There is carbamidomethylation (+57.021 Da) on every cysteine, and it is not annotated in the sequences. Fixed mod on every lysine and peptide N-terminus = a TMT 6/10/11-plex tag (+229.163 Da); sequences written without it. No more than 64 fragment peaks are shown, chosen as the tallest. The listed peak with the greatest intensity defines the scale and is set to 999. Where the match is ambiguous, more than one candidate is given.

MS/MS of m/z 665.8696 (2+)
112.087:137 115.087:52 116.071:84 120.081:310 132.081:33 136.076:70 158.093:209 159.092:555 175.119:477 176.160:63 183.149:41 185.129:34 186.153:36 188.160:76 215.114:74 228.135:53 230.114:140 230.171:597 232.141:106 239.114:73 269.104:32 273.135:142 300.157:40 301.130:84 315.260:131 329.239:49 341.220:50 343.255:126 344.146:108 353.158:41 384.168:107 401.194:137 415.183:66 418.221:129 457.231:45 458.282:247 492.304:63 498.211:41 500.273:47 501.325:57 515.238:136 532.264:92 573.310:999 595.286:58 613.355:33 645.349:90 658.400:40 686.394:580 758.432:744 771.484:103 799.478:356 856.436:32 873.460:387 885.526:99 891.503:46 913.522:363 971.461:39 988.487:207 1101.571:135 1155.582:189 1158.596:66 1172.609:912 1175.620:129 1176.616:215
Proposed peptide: LDDLLNWGR
P(correct): 0.99
Close rivals: none close
Formula: C57[13C]4H96N15[15N]O17
Backbone bonds with an ion: 8 of 8
Measured neutral mass: 1329.725 Da
Order taken from the database: none
Labelled peaks: 175.119 -> y1, 232.141 -> y2, 418.221 -> y3, 532.264 -> y4, 645.349 -> y5, 758.432 -> y6, 873.460 -> y7, 988.487 -> y8, 343.255 -> b1, 458.282 -> b2, 573.310 -> b3, 686.394 -> b4, 799.478 -> b5, 913.522 -> b6, 158.093 -> y1-NH3, 215.114 -> y2-NH3, 401.194 -> y3-NH3, 515.238 -> y4-NH3, 856.436 -> y7-NH3, 971.461 -> y8-NH3, 315.260 -> a1, 658.400 -> a4, 771.484 -> a5, 885.526 -> a6, 228.135 -> internal LN, 273.135 -> internal NW-CO, 301.130 -> internal NW, 341.220 -> internal LLN, 344.146 -> internal DDL, 457.231 -> internal DDLL, 112.087 -> immonium R-NH3, 159.092 -> immonium W, 230.171 -> whole tag

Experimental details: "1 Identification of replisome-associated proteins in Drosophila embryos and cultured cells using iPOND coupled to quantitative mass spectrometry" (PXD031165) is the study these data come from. The sample was prepared from Drosophila melanogaster. Sample conditions: extract: iPOND streptavidin pull-down of EdU-labelled nascent chromatin; multiplexed conditions: EdU pulse and thymidine chase replicates. Digest: trypsin. Acquired with HCD fragmentation.